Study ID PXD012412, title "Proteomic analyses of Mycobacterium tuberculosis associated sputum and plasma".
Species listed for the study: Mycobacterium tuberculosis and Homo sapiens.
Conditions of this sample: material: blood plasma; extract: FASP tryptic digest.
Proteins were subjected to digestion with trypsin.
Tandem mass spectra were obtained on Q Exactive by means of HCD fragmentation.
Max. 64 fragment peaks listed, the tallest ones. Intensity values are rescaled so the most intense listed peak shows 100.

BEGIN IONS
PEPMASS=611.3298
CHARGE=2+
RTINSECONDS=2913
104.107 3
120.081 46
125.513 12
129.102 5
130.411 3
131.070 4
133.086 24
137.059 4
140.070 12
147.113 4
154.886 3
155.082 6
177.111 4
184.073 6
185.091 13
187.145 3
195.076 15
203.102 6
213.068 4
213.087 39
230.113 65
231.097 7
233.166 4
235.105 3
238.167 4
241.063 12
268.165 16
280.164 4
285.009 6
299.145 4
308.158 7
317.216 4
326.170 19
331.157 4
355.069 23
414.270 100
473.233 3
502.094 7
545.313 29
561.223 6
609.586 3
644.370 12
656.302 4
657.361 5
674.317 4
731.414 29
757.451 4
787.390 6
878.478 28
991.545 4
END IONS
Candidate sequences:
1) ETLFSVMPGLK (secure)
Mods: none
Elemental formula: C56H92N12O16S
Calculated mass: 1220.6475 Da
Error: -2.0 ppm
Bonds covered: 8 of 10
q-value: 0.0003
Protein match: Inter-alpha-trypsin inhibitor heavy chain H4 (ITIH4, Q14624)
Identified fragments: 147.113 y1, 317.216 y3, 414.270 y4, 545.313 y5, 644.370 y6, 731.414 y7, 878.478 y8, 991.545 y9, 231.097 b2, 129.102 y1-H2O, 213.087 b2-H2O, 326.170 b3-H2O, 473.233 b4-H2O, 203.102 a2, 155.082 internal PG, 235.105 internal FS, 268.165 internal PGL, 120.081 imm. F